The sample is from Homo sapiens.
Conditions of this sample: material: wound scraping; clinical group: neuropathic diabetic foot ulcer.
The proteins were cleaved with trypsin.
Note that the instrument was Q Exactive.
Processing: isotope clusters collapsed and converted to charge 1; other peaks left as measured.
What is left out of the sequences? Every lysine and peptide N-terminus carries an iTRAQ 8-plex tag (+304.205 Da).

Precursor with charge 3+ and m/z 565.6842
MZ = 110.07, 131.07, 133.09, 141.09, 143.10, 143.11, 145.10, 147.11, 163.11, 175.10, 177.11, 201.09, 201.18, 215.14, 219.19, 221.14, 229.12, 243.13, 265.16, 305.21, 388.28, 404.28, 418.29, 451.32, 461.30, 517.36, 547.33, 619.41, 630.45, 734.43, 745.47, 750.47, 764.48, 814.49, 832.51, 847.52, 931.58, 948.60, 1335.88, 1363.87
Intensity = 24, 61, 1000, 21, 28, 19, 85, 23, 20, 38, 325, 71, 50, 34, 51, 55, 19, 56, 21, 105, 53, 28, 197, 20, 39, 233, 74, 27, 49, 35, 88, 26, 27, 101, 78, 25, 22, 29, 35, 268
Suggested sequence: LVLDSVKLEA
Estimated confidence: 99%
Modifications: only the fixed ones
Elemental formula: C63[13C]14H135N17[15N]2O22
Calculated mass: 1694.0439 Da
Precursor error: -7.8 ppm
Share of listed intensity explained: 38%
Backbone bonds with an ion: 7 of 9
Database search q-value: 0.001
From protein: Tubulin-specific chaperone A (TBCA, O75347)
Residues: 99-108
Neutral mass: 1694.031 Da
Order not fixed by the main ion series: L8-A10
Annotated peaks:
y2-H2O	201.09
cleaved tag	305.21
b1	418.29
b2	517.36
int SVK	619.41
b3	630.45
int DSVK	734.43
b4	745.47
y4	764.48
b5-H2O	814.49
b5	832.51
b6	931.58
a7	1335.88
b7	1363.87